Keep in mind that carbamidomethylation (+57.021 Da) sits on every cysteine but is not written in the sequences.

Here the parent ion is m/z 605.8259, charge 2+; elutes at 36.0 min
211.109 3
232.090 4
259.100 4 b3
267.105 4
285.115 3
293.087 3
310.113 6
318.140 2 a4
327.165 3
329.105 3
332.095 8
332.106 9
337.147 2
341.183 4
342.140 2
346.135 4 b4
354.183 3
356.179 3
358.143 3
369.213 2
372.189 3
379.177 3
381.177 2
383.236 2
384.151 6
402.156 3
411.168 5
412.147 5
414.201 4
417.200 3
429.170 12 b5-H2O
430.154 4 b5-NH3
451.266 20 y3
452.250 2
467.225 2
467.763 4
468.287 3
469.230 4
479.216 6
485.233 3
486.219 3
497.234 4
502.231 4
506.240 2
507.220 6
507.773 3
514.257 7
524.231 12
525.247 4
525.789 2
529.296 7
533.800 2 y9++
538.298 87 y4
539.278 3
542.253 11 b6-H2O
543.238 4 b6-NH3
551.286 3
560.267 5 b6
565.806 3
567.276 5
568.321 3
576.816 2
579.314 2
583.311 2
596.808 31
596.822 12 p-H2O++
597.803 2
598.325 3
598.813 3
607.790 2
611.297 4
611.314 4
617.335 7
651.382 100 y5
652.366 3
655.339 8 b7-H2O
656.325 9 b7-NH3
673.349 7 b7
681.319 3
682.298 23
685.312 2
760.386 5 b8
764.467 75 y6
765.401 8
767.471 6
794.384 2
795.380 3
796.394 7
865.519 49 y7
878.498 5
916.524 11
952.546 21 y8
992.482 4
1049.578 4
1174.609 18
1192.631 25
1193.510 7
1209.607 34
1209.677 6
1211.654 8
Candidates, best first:
#1 GSNSTLISYIR - secure
Molecular formula: C52H87N15O18; Mass error: +1.6 ppm; Explained intensity: 50%; Bond coverage: 7 of 10; Residues whose order the peaks leave open: G1-S2, Y9-R11

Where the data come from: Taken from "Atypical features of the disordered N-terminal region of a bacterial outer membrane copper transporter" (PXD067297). Material from Caulobacter vibrioides NA1000 was analysed. Periplasmic/OM extraction with Zwittergent, FASP digestion with trypsin or trypsin/Glu-C, nanoElute C18 column, timsTOF Pro PASEF, Mascot search. Recorded for this sample: strain: NA1000; medium: PYE. The sample was digested using trypsin. The spectra were recorded on timsTOF Pro.